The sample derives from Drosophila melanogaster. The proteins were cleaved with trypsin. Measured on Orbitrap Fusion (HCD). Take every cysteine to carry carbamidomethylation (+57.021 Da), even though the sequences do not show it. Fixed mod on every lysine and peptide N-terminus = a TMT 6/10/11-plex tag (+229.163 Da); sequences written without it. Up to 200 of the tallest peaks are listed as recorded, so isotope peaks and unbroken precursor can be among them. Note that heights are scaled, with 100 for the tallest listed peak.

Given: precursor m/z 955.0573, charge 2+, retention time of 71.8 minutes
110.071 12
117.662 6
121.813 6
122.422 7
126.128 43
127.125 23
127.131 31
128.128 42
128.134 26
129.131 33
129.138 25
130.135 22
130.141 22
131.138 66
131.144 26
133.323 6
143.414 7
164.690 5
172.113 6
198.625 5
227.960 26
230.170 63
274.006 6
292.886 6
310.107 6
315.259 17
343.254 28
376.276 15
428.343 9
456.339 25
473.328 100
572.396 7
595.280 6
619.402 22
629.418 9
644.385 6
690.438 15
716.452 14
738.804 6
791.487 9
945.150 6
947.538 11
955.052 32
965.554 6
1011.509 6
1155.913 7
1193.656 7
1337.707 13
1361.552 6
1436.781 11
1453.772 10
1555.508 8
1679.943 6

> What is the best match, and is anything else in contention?
#1 LIYATSSLDSGVPK (confidence 0.99)

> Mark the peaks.
tag reporter: 126.128
tag reporter: 127.125
tag reporter: 127.131
tag reporter: 128.128
tag reporter: 128.134
tag reporter: 129.131
tag reporter: 129.138
tag reporter: 130.135
tag reporter: 130.141
tag reporter: 131.138
tag reporter: 131.144
tag ion: 230.170
a1: 315.259
b1: 343.254
y1: 376.276
a2: 428.343
b2: 456.339
y2: 473.328
y3: 572.396
b3: 619.402
y4: 629.418
b4: 690.438
y5: 716.452
b5: 791.487
b7-H2O: 947.538
prec^2: 955.052
b7: 965.554
b9: 1193.656
b11: 1337.707
b12: 1436.781
y12: 1453.772